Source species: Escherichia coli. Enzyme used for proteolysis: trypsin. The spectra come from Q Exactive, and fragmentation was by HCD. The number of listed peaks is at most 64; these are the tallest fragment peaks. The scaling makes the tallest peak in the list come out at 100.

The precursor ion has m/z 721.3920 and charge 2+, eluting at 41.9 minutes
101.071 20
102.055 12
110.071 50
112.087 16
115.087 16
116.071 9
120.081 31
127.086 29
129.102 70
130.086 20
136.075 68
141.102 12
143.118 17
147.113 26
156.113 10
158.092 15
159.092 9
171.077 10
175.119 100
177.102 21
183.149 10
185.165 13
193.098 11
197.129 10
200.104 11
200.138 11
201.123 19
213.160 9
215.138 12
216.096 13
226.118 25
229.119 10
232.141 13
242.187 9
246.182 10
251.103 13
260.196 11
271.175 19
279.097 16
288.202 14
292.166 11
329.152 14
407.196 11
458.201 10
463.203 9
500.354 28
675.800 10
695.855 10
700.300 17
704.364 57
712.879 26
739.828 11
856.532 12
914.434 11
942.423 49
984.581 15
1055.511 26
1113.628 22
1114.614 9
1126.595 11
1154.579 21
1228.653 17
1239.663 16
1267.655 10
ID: [Carbamidomethyl]-RDEQNLELVLR (prob. 80%); none of these (prob. 20%)
Peak assignments: imm Q 101.071, imm E 102.055, imm R-NH3 112.087, y1-NH3 158.092, y1 175.119, y2-NH3 271.175, y2 288.202, b2 329.152, b6^2+ 407.196, b3 458.201, b7-NH3^2+ 463.203, y4 500.354, b5 700.300, p-NH3^2+ 712.879, y7 856.532, a7 914.434, b7 942.423, y8 984.581, b8 1055.511, y9 1113.628, b9 1154.579, y10 1228.653, a10 1239.663, b10 1267.655